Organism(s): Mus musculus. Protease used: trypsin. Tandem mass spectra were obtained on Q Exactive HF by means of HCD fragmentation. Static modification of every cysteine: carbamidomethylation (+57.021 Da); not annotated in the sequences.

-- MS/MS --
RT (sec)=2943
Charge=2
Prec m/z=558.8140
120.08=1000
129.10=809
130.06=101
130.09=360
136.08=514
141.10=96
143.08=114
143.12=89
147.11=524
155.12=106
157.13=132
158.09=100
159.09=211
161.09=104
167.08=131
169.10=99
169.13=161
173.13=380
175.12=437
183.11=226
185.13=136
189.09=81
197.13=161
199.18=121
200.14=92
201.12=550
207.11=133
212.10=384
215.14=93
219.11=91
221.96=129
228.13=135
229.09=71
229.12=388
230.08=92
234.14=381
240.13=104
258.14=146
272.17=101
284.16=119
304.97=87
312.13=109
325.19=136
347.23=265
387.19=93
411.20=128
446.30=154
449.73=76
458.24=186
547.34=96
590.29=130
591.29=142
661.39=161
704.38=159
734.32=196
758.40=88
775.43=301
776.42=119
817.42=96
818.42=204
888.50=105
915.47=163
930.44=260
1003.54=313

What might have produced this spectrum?
LN[Deamidated]LNNTVLSK (high, 99%)

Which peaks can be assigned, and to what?
147.11 → y1 +K
234.14 → y2 +S
347.23 → y3 +L
446.30 → y4 +V
547.34 → y5 +T
661.39 → y6 +N
775.43 → y7 +N
888.50 → y8 +L
1003.54 → y9 +N[Deamidated]
229.12 → b2 +LN[Deamidated]
129.10 → y1-H2O
130.09 → y1-NH3
758.40 → y7-NH3
201.12 → a2

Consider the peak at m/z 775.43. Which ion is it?
m/z 775.43 is identified as y7, representing the last 7 residues (NNTVLSK), charge 1+.

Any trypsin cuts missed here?
None present.